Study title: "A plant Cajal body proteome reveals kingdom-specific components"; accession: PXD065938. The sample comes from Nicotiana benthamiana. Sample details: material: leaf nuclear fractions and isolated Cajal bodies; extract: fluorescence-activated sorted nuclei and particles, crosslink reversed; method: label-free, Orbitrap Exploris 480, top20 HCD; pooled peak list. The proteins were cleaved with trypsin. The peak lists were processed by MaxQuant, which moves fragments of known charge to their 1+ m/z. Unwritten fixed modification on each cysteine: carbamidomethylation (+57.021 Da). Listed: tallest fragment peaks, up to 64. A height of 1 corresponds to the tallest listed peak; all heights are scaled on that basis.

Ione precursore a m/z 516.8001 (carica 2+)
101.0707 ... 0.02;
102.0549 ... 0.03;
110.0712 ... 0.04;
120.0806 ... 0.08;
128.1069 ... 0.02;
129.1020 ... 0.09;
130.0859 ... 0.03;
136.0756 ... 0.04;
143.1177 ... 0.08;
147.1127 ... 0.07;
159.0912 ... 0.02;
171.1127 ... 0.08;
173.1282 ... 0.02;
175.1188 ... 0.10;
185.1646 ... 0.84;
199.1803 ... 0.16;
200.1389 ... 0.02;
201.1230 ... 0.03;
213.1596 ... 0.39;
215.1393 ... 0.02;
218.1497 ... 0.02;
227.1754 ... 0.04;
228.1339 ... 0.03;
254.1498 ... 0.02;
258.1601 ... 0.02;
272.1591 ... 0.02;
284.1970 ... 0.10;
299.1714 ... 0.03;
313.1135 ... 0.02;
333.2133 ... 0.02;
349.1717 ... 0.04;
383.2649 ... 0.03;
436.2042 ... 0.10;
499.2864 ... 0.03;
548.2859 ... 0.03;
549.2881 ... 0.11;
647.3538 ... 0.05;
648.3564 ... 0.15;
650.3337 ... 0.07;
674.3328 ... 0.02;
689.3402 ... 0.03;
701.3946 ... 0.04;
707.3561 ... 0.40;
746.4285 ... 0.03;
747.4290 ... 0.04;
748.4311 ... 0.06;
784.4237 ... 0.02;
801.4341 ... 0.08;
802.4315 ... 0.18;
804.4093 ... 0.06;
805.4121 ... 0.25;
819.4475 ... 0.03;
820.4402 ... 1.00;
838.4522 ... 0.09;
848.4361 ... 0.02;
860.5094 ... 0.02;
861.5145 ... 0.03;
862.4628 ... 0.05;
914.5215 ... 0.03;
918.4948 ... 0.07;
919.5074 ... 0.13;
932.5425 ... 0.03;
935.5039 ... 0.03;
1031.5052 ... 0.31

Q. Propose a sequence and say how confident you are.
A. LVLGTLSSDK (confidence 99%)

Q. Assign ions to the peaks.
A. y8 (820.4402), a2 (185.1646), y7 (707.3561), b2 (213.1596), y8-H2O (802.4315), y9 (919.5074), y5 (549.2881), y4 (436.2042), y1-H2O (129.1020), int(LG) (171.1127), int(LG-CO) (143.1177), y1 (147.1127), y6 (650.3337), y3 (349.1717), y1-NH3 (130.0859), y7-H2O (689.3402), b4 (383.2649), int(LS) (201.1230), int(LS-CO) (173.1282), int(LGT) (272.1591), int(TL) (215.1393), int(LGT-H2O) (254.1498)

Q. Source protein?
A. Histone deacetylase HDT1-like (HD2a, E1U7Y2, Nicotiana tabacum), residues 53 to 62; it is shared, with other genes numbering 1.

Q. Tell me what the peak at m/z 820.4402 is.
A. Identity of m/z 820.4402: y8 - the last 8 residues (LGTLSSDK), charge 1+.

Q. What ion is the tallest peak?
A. m/z 820.4402, ion y8, the last 8 residues (LGTLSSDK), charge 1+.